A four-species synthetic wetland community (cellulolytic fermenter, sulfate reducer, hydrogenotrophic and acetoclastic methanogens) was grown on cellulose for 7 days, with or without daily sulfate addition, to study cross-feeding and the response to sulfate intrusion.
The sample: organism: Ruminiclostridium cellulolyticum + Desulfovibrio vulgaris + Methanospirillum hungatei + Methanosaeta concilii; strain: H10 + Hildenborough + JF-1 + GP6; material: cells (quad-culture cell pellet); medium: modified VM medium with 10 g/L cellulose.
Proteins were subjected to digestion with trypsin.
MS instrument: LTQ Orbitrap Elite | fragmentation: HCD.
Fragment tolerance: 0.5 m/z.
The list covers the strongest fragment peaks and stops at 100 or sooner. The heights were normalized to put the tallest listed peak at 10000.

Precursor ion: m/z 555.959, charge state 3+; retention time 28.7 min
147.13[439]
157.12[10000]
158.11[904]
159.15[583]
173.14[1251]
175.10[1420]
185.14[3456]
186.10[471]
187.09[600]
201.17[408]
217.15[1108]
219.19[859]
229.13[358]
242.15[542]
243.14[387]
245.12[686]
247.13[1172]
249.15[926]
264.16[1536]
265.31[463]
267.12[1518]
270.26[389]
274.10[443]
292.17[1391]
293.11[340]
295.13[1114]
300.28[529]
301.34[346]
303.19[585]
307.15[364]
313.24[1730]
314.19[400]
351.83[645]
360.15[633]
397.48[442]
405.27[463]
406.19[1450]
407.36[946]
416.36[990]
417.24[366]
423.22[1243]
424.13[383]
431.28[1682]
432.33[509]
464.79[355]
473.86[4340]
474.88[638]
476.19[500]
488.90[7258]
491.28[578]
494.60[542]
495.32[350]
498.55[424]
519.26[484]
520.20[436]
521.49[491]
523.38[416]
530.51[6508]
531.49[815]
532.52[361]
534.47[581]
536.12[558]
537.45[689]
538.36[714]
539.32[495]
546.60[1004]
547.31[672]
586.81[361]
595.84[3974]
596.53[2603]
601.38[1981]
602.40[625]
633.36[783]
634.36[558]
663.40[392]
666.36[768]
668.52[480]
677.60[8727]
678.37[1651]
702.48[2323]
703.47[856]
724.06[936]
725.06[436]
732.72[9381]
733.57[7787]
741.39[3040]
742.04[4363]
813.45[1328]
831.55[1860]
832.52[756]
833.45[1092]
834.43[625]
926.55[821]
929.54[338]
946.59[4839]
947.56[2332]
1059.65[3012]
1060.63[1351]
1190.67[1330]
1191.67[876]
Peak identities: y1 = 175.10, y2 = 303.19, y3 = 431.28, y5 = 601.38, y6 = 702.48, y7 = 831.55, y7 2+ = 416.36, y8 = 946.59, y8 2+ = 473.86, y9 = 1059.65, y10 = 1190.67, y10 2+ = 595.84, y11 2+ = 677.60, y12 2+ = 741.39, b2 = 185.14, b3 = 313.24, y8-NH3 = 929.54, b3-H2O = 295.13, y1-H2O or a2 = 157.12, y9 2+ or y4 = 530.51, y3 M+1 = 432.33, y5 M+1 = 602.40, y6 M+1 = 703.47, y7 M+1 = 832.52, y8 M+1 = 947.56, y9 M+1 = 1060.63, y10 M+1 = 1191.67
Possible sequences: {"AIQYMIDETAVQKR": "99%"}
PTMs: none; Calculated monoisotopic mass: 1664.8556 Da; Backbone bonds with an ion: 11 of 13; Source protein: Extracellular solute-binding protein family 1 (Ccel_1133, B8HZZ0); Location: 359-372; Organism: Ruminiclostridium cellulolyticum; Residues whose order the peaks leave open: A1-I2, A10-V11